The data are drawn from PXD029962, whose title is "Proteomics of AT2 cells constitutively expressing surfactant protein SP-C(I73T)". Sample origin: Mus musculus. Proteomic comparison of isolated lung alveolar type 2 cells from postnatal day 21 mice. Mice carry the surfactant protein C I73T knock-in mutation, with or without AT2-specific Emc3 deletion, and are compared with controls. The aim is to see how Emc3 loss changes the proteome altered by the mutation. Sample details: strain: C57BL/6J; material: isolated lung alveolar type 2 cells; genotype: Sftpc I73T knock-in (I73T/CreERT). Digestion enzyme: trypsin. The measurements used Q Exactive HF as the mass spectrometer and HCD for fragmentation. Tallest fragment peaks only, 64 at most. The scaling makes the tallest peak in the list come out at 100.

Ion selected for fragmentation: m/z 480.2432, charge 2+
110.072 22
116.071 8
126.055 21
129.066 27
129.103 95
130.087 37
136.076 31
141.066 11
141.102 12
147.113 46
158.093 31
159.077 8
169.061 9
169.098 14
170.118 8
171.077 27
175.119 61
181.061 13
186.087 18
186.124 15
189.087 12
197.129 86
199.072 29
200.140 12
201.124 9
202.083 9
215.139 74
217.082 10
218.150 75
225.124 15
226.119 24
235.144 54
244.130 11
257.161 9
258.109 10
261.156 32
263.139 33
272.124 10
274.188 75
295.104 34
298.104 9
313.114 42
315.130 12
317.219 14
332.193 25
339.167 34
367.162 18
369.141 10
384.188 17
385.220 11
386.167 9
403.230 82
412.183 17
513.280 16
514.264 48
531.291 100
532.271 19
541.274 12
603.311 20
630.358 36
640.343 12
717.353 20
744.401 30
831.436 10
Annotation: 129.103 -> y1-H2O, 130.087 -> y1-NH3, 147.113 -> y1, 215.139 -> a2, 225.124 -> b2-H2O, 244.130 -> y2-NH3, 261.156 -> y2, 272.124 -> internal AEA, 315.130 -> internal NAE, 332.193 -> y3, 339.167 -> b3-H2O, 385.220 -> y4-H2O, 386.167 -> internal NAEA, 403.230 -> y4, 514.264 -> y5-H2O, 532.271 -> y5, 603.311 -> y6, 717.353 -> y7
Best hit: EINAEAANK
Match confidence: very strong
Modified residues: none
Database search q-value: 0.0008
Taxon: Mus musculus